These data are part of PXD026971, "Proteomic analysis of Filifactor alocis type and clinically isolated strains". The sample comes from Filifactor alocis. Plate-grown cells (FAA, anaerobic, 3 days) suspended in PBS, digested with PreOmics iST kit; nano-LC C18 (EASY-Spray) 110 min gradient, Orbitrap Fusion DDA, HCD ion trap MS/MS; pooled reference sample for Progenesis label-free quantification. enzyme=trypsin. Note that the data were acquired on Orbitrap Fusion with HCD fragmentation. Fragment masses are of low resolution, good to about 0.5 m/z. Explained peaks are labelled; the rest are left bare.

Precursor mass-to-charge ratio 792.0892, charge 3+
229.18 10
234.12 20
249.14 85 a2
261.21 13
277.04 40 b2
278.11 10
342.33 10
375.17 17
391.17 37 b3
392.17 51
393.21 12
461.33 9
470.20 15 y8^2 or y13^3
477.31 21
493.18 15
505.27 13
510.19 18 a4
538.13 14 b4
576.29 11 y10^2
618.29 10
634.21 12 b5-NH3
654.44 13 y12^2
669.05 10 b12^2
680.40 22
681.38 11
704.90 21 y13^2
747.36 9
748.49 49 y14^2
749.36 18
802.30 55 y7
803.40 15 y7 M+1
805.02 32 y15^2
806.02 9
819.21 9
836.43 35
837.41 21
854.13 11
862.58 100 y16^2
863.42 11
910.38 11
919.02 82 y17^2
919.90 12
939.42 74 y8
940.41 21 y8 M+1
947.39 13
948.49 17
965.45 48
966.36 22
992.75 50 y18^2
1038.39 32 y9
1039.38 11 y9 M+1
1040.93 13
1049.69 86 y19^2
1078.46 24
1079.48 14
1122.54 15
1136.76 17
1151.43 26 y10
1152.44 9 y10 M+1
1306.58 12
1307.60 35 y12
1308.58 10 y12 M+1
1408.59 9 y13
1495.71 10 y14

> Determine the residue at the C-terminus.
The residue is arginine (R).

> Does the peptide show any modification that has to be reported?
No reportable modification.

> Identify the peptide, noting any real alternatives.
LYNFLDLSTGVIVHGLNNTQR
Reliability: 99%
Other contenders: none found

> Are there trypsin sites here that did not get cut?
Missed cleavages: none.